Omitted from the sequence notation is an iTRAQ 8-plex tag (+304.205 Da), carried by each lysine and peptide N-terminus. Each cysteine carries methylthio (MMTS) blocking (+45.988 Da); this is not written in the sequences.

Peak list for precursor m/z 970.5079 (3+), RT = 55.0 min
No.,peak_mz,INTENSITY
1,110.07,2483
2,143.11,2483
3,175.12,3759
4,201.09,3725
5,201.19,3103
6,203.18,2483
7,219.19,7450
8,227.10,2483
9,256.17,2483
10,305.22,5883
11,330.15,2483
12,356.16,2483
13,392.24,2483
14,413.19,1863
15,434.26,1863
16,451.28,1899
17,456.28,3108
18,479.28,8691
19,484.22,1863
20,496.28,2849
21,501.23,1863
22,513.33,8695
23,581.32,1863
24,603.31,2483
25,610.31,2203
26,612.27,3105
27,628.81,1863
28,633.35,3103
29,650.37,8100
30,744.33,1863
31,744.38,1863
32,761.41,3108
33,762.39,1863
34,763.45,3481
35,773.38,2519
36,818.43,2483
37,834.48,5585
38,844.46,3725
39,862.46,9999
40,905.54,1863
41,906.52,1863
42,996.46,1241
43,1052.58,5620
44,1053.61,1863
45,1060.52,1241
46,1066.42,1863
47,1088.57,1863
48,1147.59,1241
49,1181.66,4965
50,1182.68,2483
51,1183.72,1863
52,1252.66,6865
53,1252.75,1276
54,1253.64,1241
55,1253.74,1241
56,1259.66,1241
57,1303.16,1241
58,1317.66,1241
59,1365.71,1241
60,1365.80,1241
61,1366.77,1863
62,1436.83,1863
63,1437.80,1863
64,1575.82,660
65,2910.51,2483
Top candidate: SSPGQTPEEGAQALAEFAALHGPALR
Reliability: secure, 99%
Modified residues: only the fixed ones
Protein match: Tubulin--tyrosine ligase-like protein 12 (TTLL12, Q14166)
Protein positions: 15-40
Precursor neutral mass: 2908.502 Da
Ion assignments: 175.12 = y1, 456.28 = y4, 650.37 = y6, 763.45 = y7, 834.48 = y8, 905.54 = y9, 1052.58 = y10, 1181.66 = y11, 1252.66 = y12, 1259.66 = y25(2+), 392.24 = b1, 479.28 = b2, 633.35 = b4, 761.41 = b5, 862.46 = b6, 1088.57 = b8, 496.28 = y5-NH3, 744.38 = b5-NH3, 844.46 = b6-H2O, 1303.16 = b24-NH3(2+), 451.28 = a2, 110.07 = immonium H, 305.22 = whole tag

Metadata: Species sampled: Homo sapiens. Experimental condition: strain: Calu-3; material: cells. Digestion protease: trypsin. Source instrument: TripleTOF 5600.